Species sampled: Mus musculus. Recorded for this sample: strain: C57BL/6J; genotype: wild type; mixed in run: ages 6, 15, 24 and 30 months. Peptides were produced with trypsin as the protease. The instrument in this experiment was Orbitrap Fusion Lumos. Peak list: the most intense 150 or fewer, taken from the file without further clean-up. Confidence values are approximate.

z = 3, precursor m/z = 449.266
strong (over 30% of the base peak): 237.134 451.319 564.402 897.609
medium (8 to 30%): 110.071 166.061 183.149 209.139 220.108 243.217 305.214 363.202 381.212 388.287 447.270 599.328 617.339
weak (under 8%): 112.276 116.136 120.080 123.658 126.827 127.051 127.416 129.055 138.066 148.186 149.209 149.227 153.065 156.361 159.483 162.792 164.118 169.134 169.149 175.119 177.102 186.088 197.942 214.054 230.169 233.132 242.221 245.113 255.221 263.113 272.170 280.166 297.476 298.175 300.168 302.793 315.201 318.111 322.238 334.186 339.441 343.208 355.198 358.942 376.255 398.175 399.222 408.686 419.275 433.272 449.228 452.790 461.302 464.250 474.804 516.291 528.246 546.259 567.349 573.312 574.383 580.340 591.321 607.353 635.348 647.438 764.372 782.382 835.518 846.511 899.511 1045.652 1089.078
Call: VHPISTM(ox)IK(tmtpro)
Assignment confidence: 0.99
Modifications: oxidation on M7 and a TMTpro tag on K9
Molecular formula: C54[13C]7H105N13[15N]2O16S
Intensity explained: 52%
Backbone bonds with an ion: 6 of 8
Taxon: Mus musculus
Observed mass: 1344.776 Da
Residues the ladder does not order: V1-H2, S5-T6
Fragment assignments:
ion	m/z
immonium H	110.071
a2+	209.139
b2+	237.134
PIS-H2O internal	280.166
PIS internal	298.175
intact tag	305.214
b3+	334.186
PIST internal	399.222
a4+	419.275
b4+	447.270
y1+	451.319
b5-H2O+	516.291
PISTM(ox) internal	546.259
y2+	564.402
a6+	607.353
b6-H2O+	617.339
b6+	635.348
y3-CH4SO+	647.438
b7-H2O+	764.372
b7+	782.382
y5-CH4SO+	835.518
y5+	899.511
y7-CH4SO+	1045.652